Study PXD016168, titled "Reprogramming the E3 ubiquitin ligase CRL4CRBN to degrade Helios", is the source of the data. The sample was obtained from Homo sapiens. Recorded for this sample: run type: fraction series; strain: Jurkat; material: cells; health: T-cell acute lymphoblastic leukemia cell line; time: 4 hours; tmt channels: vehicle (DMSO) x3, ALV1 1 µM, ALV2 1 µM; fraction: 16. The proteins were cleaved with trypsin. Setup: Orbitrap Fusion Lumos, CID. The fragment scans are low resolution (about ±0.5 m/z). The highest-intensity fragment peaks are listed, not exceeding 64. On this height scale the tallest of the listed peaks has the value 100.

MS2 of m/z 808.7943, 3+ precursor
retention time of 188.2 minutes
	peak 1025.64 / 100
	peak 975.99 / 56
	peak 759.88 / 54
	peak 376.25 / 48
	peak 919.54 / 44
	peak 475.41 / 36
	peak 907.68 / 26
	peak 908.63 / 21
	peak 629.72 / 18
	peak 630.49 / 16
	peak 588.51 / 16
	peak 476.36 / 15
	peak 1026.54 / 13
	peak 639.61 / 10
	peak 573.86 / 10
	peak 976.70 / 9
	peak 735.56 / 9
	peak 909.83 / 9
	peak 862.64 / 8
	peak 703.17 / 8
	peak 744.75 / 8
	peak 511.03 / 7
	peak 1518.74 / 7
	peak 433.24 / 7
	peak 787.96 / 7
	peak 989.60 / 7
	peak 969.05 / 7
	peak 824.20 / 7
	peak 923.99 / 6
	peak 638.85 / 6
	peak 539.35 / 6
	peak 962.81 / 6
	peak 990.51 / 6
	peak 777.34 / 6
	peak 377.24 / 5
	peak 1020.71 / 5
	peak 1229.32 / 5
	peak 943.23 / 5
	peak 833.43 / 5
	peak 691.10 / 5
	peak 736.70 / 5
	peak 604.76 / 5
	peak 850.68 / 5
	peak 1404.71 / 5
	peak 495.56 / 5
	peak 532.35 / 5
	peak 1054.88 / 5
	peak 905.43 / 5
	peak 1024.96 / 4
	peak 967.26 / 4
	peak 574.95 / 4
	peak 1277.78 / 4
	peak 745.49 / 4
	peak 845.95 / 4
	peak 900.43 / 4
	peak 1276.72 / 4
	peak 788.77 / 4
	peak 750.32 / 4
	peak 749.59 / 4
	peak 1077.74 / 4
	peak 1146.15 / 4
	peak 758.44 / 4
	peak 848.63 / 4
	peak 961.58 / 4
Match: (+229.16)-IMC(+57.02)EILSSLQIGDFLVK(+229.16)
P(correct): 99%
Modified residues: a TMT 6/10/11-plex tag on the N-terminus, carbamidomethylation on C3 and a TMT 6/10/11-plex tag on K17
Precursor error: +1.5 ppm
Share of listed intensity explained: 44%
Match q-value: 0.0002
Measured neutral mass: 2423.361 Da
Peak assignments: 975.99 -> y15^2 or b15^2, 759.88 -> b11^2, 376.25 -> y1, 475.41 -> y2, 907.68 -> y6, 629.72 -> b9-H2O^2, 588.51 -> y3, 476.36 -> y2+i, 735.56 -> y4, 787.96 -> b12^2, 989.60 -> b6, 377.24 -> y1+i, 1020.71 -> y7, 736.70 -> y4+i, 850.68 -> y5, 1404.71 -> b10, 745.49 -> b4-H2O, 1276.72 -> b9, 961.58 -> a6